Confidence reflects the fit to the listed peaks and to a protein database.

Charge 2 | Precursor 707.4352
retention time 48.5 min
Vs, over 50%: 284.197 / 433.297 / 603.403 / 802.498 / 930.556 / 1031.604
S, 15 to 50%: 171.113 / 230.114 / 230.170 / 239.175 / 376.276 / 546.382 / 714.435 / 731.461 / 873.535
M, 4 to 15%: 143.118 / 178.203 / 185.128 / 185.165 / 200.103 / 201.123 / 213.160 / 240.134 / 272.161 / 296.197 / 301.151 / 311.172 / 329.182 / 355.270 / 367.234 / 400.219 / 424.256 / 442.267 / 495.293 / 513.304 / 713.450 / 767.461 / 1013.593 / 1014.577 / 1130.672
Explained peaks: 376.276 = y1 | 433.297 = y2 | 546.382 = y3 | 603.403 = y4 | 731.461 = y5 | 802.498 = y6 | 873.535 = y7 | 930.556 = y8 | 1031.604 = y9 | 1130.672 = y10 | 171.113 = b2 | 284.197 = b3 | 714.435 = y5-NH3 | 1013.593 = y9-H2O | 1014.577 = y9-NH3 | 143.118 = a2 | 185.128 = internal-AL | 185.165 = internal-LV-CO | 200.103 = internal-AQ | 201.123 = internal-VT | 213.160 = internal-LV | 230.114 = internal-TGA | 301.151 = internal-TGAA | 329.182 = internal-VTGA | 230.170 = tag ion
Peptide call: VALVTGAAQGIGK(+229.16) (firm, 99%)
PTMs: a TMT 6/10/11-plex tag on K13; Chemical formula: C60[13C]4H113N16[15N]O18; Share of listed intensity explained: 87%; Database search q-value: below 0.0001; Taxon: Mus musculus; Observed mass: 1412.856 Da

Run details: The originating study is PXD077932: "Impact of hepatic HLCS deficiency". This sample is of Mus musculus origin. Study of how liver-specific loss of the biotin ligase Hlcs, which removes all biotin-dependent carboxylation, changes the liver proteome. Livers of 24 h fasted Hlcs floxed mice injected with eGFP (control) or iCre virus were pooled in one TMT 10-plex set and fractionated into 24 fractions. Protein cleavage by trypsin. Acquired on Orbitrap Fusion Lumos with HCD.